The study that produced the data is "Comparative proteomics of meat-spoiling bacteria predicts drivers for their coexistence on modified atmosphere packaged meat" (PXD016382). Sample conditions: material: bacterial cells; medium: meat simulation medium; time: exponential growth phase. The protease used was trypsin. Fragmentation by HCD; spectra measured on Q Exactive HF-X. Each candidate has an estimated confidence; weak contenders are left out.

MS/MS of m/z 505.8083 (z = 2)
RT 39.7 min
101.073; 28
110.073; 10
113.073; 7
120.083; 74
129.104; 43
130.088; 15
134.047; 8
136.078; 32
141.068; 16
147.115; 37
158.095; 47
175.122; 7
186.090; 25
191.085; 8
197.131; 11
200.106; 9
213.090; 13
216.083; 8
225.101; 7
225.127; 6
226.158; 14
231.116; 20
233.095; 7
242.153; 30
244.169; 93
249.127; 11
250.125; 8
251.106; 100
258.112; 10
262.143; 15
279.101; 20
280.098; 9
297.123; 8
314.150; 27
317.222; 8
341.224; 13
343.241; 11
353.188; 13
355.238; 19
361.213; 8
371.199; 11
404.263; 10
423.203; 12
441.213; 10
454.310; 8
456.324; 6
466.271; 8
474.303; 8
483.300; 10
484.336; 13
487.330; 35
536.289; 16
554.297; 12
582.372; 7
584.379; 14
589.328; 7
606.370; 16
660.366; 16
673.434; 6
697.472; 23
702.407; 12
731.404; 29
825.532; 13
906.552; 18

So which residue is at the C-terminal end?
K, that is, lysine.

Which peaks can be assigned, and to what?
ion	m/z
imm(Q)	101.073
y1-18	129.104
y1-17	130.088
y1	147.115
a2	158.095
b2	186.090
y2-18	226.158
y2	244.169
b3-17	297.123
b3	314.150
int(QLV)	341.224
y3	343.241
int(IQL)	355.238
int(IQLV)	454.310
y4	456.324
int(QIQL)	483.300
y5	584.379
y6	697.472
y7	825.532

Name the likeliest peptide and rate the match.
NAQIQLVPK (99%)
Another precursor seems to contribute: DYAADLVDK, 2+, precursor 505.25. Ions: y2 262.143, b2 279.101, y3 361.213, y5 589.328, y6 660.366, y7 731.404